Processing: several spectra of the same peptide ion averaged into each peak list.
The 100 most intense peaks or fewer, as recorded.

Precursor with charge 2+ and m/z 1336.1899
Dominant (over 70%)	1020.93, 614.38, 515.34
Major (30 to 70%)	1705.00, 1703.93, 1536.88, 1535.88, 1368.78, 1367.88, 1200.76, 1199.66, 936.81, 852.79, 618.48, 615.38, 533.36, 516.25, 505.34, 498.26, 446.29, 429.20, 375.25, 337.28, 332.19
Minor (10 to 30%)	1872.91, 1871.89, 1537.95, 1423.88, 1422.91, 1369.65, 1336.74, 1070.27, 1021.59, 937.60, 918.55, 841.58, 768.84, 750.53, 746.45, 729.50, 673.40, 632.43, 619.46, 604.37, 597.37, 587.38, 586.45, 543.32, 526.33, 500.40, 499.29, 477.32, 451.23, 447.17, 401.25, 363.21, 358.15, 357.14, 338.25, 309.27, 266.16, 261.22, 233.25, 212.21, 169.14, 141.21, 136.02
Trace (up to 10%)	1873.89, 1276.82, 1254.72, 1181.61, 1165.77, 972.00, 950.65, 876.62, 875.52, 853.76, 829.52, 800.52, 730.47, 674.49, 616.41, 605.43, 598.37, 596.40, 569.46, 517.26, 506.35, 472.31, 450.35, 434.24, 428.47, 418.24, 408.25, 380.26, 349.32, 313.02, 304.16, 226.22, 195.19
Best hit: NPYASVPAPAPAPAPAPQVEQPATTTK
Match probability: 99%
Mods: none | Elemental formula: C120H187N31O38 | Monoisotopic mass: 2670.3653 Da | Share of listed intensity explained: 61% | Bonds covered: 16 of 26
Marked peaks:
- 136.02: imm. Y
- 195.19: b2-NH3
- 212.21: b2
- 349.32: y3
- 357.14: b3-H2O
- 375.25: b3
- 418.24: a4
- 429.20: b4-NH3
- 446.29: b4
- 447.17: b4 M+1
- 450.35: y4
- 505.34: a5
- 515.34: b5-H2O
- 516.25: b5-H2O M+1
- 533.36: b5
- 604.37: a6
- 614.38: b6-H2O
- 615.38: b6-H2O M+1
- 618.48: y6
- 619.46: y6 M+1
- 632.43: b6
- 729.50: b7 or y7-NH3
- 746.45: y7
- 800.52: b8
- 852.79: y17^2
- 875.52: y8
- 936.81: y19^2
- 950.65: b10-H2O
- 972.00: y20^2
- 1020.93: y21^2
- 1070.27: y22^2
- 1181.61: y11-H2O
- 1199.66: y11
- 1200.76: y11 M+1
- 1276.82: a14
- 1367.88: y13
- 1368.78: y13 M+1
- 1535.88: y15
- 1536.88: y15 M+1
- 1703.93: y17
- 1705.00: y17 M+1

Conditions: Derived from Zea mays. The peptide ions were fragmented by HCD. Fragment m/z values are accurate only to about 0.5.